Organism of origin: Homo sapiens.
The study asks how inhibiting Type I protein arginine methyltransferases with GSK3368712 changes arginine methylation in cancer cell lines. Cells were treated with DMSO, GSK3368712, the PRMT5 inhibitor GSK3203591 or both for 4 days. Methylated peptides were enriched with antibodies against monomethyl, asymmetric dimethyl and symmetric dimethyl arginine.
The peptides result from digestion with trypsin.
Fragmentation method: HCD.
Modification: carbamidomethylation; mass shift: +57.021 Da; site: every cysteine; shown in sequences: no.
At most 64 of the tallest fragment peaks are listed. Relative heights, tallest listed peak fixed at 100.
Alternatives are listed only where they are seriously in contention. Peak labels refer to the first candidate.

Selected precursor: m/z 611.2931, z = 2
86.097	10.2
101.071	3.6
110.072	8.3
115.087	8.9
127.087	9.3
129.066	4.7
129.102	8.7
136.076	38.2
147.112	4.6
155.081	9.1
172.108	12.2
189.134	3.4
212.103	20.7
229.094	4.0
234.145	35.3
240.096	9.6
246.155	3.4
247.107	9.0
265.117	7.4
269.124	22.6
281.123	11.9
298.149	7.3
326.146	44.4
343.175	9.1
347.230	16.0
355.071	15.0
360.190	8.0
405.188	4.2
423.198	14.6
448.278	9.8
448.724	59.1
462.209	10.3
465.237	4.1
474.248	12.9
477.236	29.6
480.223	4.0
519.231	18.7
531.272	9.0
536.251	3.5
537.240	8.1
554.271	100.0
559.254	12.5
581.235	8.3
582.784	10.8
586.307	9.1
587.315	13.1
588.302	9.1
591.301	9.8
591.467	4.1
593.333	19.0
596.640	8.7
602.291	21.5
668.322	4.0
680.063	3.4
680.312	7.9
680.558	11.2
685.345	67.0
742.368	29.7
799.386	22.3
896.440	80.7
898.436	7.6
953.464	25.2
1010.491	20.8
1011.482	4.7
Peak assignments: y1+ +R(+14.02) 189.13, y2+ +G 246.16, y4+ +PM 474.25, y5+ +G 531.27, y7+ +PG 685.35, y7++ 343.18, y8+ +G 742.37, y9+ +G 799.39, y10+ +P 896.44, y10++ 448.72, y11+ +G 953.46, y11++ 477.24, y12+ +G 1010.49, y13++ +P 554.27, y14++ +G 582.78, b3+ +GGP 212.10, b4+ +G 269.12, b5+ +G 326.15, b6+ +P 423.20, b7+ +G 480.22, b8+ +G 537.24, y1-NH3+ 172.11, y7-NH3+ 668.32, b6-H2O+ 405.19, b7-H2O+ 462.21, b8-H2O+ 519.23, a5+ 298.15, precursor-H2O++ 602.29, GP-CO internal 127.09, GP internal 155.08
Peptide: GGPGGPGGPGGPMGR(+14.02)
Estimated confidence: 99%
Molecular formula: C50H80N18O16S; Monoisotopic mass: 1220.5720 Da; Mass error: -0.3 ppm; Cleavages seen: 12 of 14; Residues the ladder does not order: P9-G10, P12-M13